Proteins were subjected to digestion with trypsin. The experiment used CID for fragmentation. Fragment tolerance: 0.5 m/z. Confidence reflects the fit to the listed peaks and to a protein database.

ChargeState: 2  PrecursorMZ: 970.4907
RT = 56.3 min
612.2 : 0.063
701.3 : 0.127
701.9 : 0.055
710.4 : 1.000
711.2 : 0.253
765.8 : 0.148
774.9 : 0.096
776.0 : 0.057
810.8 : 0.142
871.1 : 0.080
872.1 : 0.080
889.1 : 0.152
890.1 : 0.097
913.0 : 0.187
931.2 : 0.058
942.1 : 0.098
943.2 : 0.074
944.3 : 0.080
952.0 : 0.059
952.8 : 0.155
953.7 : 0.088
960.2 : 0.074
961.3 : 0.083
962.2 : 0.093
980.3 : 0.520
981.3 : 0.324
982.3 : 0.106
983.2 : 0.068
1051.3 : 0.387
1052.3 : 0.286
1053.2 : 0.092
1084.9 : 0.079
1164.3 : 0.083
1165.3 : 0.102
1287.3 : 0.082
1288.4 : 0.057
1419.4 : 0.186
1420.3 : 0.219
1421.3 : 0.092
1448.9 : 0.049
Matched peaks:
612.2	y6
980.3	y10
1051.3	y11 +A
1164.3	y12 +L
710.4	y15++ +PGT
774.9	y16++ +E
913.0	y18++ +FE
889.1	b8
960.2	b9 +A
701.3	y15-H2O++
765.8	y16-H2O++
871.1	b8-H2O
942.1	b9-H2O
961.3	prec-H2O++
890.1	b8 iso1
981.3	y10 iso1
1052.3	y11 iso1
Best match: DFEEPGTLAPTGLHLGGTK
Match probability: 90%
PTMs: none
Precursor mass error: -1.0 ppm
Backbone bonds with an ion: 7 of 18
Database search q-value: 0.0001
Stretches of unproven order: F2-E3, P5-T7, P10-L13, H14-K19